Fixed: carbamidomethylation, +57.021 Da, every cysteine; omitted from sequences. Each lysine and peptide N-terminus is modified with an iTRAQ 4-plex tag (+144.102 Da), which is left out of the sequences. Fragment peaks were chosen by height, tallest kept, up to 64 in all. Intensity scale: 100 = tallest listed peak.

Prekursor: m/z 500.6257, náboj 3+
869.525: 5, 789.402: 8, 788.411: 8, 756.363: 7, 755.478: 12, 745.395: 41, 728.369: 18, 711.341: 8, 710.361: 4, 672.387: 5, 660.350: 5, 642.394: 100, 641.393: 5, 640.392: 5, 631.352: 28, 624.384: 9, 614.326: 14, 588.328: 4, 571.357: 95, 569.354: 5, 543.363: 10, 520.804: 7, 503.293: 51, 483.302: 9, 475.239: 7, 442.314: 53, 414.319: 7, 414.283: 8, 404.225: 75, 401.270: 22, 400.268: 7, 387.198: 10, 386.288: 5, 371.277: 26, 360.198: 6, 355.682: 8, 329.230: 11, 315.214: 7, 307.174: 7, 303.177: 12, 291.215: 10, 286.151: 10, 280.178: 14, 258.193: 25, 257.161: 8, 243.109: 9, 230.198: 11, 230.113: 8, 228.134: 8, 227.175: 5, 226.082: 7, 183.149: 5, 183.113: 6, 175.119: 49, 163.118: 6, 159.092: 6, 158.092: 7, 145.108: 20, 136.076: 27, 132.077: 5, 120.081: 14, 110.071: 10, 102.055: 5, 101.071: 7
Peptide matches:
#1 LLAEALNQVTQR (99%)
Mods: only the fixed ones
Monoisotopic mass: 1498.8589 Da
Mass error: -2.4 ppm
Intensity explained: 72%
Cleavages seen: 11 of 11
Source protein: Protein kinase C delta type (Prkcd, P28867)
Residues: 286-297
Residues whose order the peaks leave open: none
Peak labels: 101.071 is imm(Q), 102.055 is imm(E), 145.108 is intact tag, 158.092 is y1-NH3, 175.119 is y1, 228.134 is int(LN), 230.113 is int(TQ), 230.198 is a1, 243.109 is int(NQ), 258.193 is b1, 286.151 is y2-NH3, 303.177 is y2, 307.174 is y5-H2O^2, 371.277 is b2, 387.198 is y3-NH3, 404.225 is y3, 414.319 is a3, 442.314 is b3, 503.293 is y4, 543.363 is a4, 571.357 is b4, 614.326 is y5-NH3, 624.384 is b5-H2O, 631.352 is y5, 642.394 is b5, 728.369 is y6-NH3, 745.395 is y6, 755.478 is b6, 869.525 is b7

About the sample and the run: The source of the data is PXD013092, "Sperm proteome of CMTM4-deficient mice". The biological source of the sample is Mus musculus. The sample: material: sperm; itraq mix: Cmtm4 knockout and wild type. Digestion of the proteins employed trypsin. Acquisition was done on Q Exactive.